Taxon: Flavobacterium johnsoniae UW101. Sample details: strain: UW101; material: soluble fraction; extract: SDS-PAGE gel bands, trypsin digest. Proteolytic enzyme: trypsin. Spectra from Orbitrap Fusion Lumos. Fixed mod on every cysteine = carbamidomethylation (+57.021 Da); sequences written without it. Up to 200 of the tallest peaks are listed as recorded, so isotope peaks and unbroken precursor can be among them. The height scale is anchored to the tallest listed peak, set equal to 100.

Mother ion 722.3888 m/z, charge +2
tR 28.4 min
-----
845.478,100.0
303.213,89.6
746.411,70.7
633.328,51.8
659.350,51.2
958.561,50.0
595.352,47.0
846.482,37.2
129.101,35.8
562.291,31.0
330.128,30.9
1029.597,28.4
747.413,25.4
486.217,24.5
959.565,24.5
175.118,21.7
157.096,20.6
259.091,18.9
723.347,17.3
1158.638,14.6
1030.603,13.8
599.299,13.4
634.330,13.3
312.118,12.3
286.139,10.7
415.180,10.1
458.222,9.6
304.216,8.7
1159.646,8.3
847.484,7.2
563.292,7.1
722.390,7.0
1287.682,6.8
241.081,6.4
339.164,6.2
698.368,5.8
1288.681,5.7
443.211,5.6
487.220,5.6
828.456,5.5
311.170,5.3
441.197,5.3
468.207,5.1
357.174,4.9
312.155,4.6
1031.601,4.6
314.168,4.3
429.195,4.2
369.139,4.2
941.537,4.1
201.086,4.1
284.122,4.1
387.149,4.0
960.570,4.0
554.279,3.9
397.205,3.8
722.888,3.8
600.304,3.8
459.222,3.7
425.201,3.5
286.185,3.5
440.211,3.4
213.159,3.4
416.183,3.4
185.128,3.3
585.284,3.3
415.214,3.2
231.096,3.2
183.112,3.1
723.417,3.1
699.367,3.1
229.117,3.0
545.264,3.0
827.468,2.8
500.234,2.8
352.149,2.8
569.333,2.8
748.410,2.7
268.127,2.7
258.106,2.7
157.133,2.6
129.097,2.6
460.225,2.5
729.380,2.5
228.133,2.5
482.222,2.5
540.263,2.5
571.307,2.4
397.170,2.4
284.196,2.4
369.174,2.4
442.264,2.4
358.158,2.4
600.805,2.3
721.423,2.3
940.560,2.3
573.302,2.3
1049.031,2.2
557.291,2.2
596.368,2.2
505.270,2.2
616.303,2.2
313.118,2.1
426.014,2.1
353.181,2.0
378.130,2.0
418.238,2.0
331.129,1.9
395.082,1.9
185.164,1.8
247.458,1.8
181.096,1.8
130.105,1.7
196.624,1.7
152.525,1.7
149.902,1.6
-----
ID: GVEEAIVIAGSDKR
Posterior probability: 0.99
Competing matches: none in contention
PTMs: none | Elemental formula: C61H106N18O22 | Mass error: -6.8 ppm | Intensity explained: 80% | Cleavages seen: 12 of 13 | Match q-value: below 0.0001 | Species: Flavobacterium johnsoniae | Precursor neutral mass: 1442.763 Da | Order not shown by the fragments: G1-V2
Matched peaks:
- 175.118: y(1)
- 303.213: y(2)
- 418.238: y(3)
- 505.270: y(4)
- 562.291: y(5)
- 633.328: y(6)
- 746.411: y(7)
- 845.478: y(8)
- 958.561: y(9)
- 1029.597: y(10)
- 1158.638: y(11)
- 1287.682: y(12)
- 157.096: b(2)
- 286.139: b(3)
- 415.180: b(4)
- 486.217: b(5)
- 599.299: b(6)
- 698.368: b(7)
- 286.185: y(2)-NH3
- 545.264: y(5)-NH3
- 616.303: y(6)-NH3
- 729.380: y(7)-NH3
- 827.468: y(8)-H2O
- 828.456: y(8)-NH3
- 940.560: y(9)-H2O
- 941.537: y(9)-NH3
- 571.307: y(11)-NH3^2+
- 268.127: b(3)-H2O
- 397.170: b(4)-H2O
- 468.207: b(5)-H2O
- 129.101: a(2)
- 458.222: a(5)
- 722.390: precursor^2+
- 157.133: int AI-CO
- 185.128: int AI
- 185.164: int IV-CO
- 201.086: int EA
- 213.159: int IV
- 229.117: int VE
- 231.096: int EE-CO
- 241.081: int EE-H2O
- 259.091: int EE
- 284.196: int AIV
- 312.118: int EEA-H2O
- 314.168: int EAI
- 330.128: int EEA
- 358.158: int VEE
- 429.195: int VEEA
- 443.211: int EEAI
- 130.105: a(2) iso1
- 304.216: y(2) iso1
- 313.118: int EEA-H2O iso1
- 331.129: int EEA iso1
- 416.183: b(4) iso1
- 459.222: a(5) iso1
- 487.220: b(5) iso1
- 563.292: y(5) iso1
- 600.304: b(6) iso1
- 634.330: y(6) iso1
- 699.367: b(7) iso1
- 722.888: precursor^2+ iso1
- 747.413: y(7) iso1
- 748.410: y(7) iso2
- 846.482: y(8) iso1
- 847.484: y(8) iso2
- 959.565: y(9) iso1
- 960.570: y(9) iso2
- 1030.603: y(10) iso1
- 1031.601: y(10) iso2
- 1159.646: y(11) iso1
- 1288.681: y(12) iso1